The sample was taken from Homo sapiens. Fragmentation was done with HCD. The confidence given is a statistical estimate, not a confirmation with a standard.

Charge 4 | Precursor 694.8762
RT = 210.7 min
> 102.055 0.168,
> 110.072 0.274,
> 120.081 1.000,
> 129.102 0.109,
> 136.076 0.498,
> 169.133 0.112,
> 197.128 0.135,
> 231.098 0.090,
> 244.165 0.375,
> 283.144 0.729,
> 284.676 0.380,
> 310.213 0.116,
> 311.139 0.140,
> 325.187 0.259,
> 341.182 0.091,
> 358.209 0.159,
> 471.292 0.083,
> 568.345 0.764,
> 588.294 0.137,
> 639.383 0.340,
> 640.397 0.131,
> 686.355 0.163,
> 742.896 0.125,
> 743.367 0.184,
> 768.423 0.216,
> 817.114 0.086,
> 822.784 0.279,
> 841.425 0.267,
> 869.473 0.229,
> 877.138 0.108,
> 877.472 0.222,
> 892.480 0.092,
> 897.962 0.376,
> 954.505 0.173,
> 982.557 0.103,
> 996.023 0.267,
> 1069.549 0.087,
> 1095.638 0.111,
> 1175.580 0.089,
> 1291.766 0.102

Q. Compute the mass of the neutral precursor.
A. Neutral mass: 2775.476 Da; formula: (m/z − 1.00728) × 4.

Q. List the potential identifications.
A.
1. FYNELRVAPEEHPVLLTEAPLNPK [99%]

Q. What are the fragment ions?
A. 120.081 Imm-F, 568.345 y5, 283.144 a2, 136.076 Imm-Y, 284.676 y5 2+, 897.962 b15 2+, 244.165 y2, 639.383 y6, 822.784 y22 3+, 110.072 Imm-H, 841.425 b14 2+, 996.023 b17-H2O 2+, 325.187 int PLN, 869.473 y8, 877.472 y23 3+ isotope, 768.423 y7, 743.367 b12 2+, 954.505 b16 2+, 102.055 Imm-E, 358.209 y3, 311.139 b2, 197.128 int PV, 310.213 int PVL, 169.133 int PV-CO, 1095.638 y10, 129.102 y1-H2O, 877.138 y23 3+, 982.557 y9, 1291.766 y12, 892.480 y16 2+, 341.182 y3-NH3, 231.098 int TE, 1069.549 b18 2+, 471.292 y4

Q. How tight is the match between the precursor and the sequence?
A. The error is +5.8 ppm, given a calculated m/z of 694.8722.

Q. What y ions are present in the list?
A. y2, y3, y4, y5, y6, y7, y8, y9, y10, y12, y16, y22 and y23.

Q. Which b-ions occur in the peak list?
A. b2, b12, b14, b15, b16 and b18.

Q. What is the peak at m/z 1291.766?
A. Ion y12 is the peak at m/z 1291.766: the last 12 residues (PVLLTEAPLNPK), charge 1+.